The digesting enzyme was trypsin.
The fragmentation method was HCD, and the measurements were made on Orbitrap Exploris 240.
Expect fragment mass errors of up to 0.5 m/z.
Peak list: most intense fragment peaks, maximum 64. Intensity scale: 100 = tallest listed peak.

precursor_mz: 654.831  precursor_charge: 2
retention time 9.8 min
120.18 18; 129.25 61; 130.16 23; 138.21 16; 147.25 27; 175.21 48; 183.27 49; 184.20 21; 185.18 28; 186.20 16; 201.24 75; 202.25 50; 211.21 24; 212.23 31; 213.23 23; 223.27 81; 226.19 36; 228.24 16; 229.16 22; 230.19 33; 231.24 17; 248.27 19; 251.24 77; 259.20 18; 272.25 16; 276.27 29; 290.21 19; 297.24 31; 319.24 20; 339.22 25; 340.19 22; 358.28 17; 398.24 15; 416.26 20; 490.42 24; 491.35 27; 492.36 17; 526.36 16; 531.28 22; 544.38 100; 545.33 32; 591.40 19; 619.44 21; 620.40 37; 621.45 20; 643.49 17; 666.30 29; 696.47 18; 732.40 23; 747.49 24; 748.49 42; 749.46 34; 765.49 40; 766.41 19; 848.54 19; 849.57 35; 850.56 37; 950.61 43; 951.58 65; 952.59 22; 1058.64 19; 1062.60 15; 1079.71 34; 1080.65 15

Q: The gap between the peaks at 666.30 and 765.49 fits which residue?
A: For a gap of 99.19, the match is valine (V), with residue mass 99.07.

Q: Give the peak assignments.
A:
  147.25 y_1 +K
  248.27 y_2 +T
  319.24 y_3 +A
  544.38 y_5 +PQ
  643.49 y_6 +V
  1058.64 y_10
  251.24 b_2 +HL
  666.30 b_6
  765.49 b_7 +V
  129.25 y_1-H2O
  526.36 y_5-H2O
  747.49 b_7-H2O
  223.27 a_2
  545.33 y_5 13C
  766.41 b_7 13C

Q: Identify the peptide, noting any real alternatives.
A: HLNDADVPQATK (99%)

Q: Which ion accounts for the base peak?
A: For m/z 544.38, the assignment is y_5: the last 5 residues (PQATK), charge 1+.

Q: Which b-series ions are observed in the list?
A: b2, b6 and b7.